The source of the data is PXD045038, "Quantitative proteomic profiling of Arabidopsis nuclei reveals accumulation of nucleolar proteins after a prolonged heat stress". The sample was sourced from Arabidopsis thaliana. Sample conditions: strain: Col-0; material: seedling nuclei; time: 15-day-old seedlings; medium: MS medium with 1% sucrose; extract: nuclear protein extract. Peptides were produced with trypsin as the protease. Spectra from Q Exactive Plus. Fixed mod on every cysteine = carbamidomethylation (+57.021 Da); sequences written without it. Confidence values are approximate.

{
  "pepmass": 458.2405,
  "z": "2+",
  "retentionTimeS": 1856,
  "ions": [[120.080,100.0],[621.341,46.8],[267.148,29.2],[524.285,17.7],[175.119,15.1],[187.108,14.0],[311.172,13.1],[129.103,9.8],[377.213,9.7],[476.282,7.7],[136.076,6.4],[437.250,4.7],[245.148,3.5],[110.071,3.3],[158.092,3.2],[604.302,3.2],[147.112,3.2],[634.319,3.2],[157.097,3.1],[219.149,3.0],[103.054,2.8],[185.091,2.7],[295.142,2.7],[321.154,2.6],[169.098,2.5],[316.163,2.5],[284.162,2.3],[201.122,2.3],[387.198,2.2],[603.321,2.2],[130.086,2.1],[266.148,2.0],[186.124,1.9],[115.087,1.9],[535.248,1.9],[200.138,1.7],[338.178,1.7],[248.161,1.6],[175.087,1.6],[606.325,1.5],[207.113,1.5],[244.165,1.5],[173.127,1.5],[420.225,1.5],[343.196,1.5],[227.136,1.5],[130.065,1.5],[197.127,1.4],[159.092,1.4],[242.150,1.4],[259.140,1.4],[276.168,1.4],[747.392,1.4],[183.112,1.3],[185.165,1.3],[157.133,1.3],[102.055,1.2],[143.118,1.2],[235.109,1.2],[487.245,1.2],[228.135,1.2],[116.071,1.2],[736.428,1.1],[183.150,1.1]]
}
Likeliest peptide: FFPSVYR [98%]
Molecular formula: C46H62N10O10 | Theoretical neutral mass: 914.4650 Da | Precursor error: +1.5 ppm | Matched intensity: 74% | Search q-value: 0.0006 | Species: Arabidopsis thaliana | Precursor neutral mass: 914.466 Da | Order not fixed by the main ion series: none
Peak assignments: 120.080 is imm F | 136.076 is imm Y | 157.097 is int PS-CO | 158.092 is y1-NH3 | 169.098 is int SV-H2O | 175.119 is y1 | 185.091 is int PS | 187.108 is int SV | 266.148 is int PSV-H2O | 267.148 is a2 | 284.162 is int PSV | 295.142 is b2 | 311.172 is y5²⁺ | 321.154 is y2-NH3 | 338.178 is y2 | 420.225 is y3-NH3 | 437.250 is y3 | 524.285 is y4 | 603.321 is y5-H2O | 604.302 is y5-NH3 | 621.341 is y5
Further peaks fit a co-eluting peptide: FSGKDVIFVTTR (3+), giving 235.109 is b2 | 276.168 is y2 | 377.213 is y3 | 476.282 is y4 | 535.248 is b5 | 634.319 is b6